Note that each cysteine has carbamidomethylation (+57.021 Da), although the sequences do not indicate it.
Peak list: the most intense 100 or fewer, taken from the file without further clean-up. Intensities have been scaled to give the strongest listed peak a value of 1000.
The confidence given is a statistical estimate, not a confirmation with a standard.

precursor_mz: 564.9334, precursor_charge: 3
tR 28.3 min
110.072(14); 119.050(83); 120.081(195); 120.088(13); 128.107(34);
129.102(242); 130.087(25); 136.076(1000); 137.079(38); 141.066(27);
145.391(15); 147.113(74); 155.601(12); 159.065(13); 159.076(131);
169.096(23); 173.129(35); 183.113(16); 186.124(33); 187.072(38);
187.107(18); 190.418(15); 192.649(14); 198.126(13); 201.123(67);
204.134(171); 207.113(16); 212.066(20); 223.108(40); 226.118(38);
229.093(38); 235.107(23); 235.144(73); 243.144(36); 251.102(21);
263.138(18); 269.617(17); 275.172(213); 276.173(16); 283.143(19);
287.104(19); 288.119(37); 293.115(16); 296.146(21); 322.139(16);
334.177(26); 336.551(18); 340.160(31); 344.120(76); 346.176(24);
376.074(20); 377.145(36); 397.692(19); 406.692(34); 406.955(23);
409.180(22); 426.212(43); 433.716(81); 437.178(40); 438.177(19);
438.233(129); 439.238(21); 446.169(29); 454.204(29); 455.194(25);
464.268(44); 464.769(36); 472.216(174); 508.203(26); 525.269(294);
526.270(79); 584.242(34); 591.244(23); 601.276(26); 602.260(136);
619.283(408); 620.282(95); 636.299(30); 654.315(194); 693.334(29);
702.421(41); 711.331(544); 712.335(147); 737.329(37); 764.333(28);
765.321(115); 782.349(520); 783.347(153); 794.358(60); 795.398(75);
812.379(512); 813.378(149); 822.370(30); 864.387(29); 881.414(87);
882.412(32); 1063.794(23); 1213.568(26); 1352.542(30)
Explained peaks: 147.113 (y1), 204.134 (y2), 275.172 (y3), 438.233 (y4), 525.269 (y5), 263.138 (y5(2+)), 654.315 (y6), 711.331 (y7), 812.379 (y8), 406.692 (y8(2+)), 243.144 (b2), 472.216 (b4), 619.283 (b5), 782.349 (b6), 881.414 (b7), 129.102 (y1-H2O), 130.087 (y1-NH3), 186.124 (y2-H2O), 187.107 (y2-NH3), 636.299 (y6-H2O), 794.358 (y8-H2O), 397.692 (y8-H2O(2+)), 226.118 (b2-NH3), 340.160 (b3-NH3), 454.204 (b4-H2O), 455.194 (b4-NH3), 601.276 (b5-H2O), 602.260 (b5-NH3), 764.333 (b6-H2O), 765.321 (b6-NH3), 864.387 (b7-NH3), 141.066 (int. TG-H2O), 159.076 (int. TG), 173.129 (int. VT-CO), 183.113 (int. VT-H2O), 187.072 (int. GE), 201.123 (int. VT), 207.113 (int. YA-CO), 223.108 (int. SY-CO), 229.093 (int. NN), 235.107 (int. YA), 251.102 (int. SY), 288.119 (int. TGE), 322.139 (int. SYA), 344.120 (int. NND), 377.145 (int. NDF), 120.081 (Imm-F), 136.076 (Imm-Y), 137.079 (Imm-Y isotope), 276.173 (y3 isotope), 439.238 (y4 isotope), 526.270 (y5 isotope), 620.282 (b5 isotope), 712.335 (y7 isotope), 783.347 (b6 isotope), 813.378 (y8 isotope), 882.412 (b7 isotope)
Proposed sequence: KNNDFYVTGESYAGK
P(correct): 99%
Next best: n/a
Formula: C75H109N19O26; Bonds covered: 12 of 14; Protein: Probable serine carboxypeptidase CPVL (CPVL, Q9H3G5); Position in protein: 194-208; Measured neutral mass: 1691.778 Da

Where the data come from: The sample under study is from Homo sapiens. MS2 fragmentation method: HCD.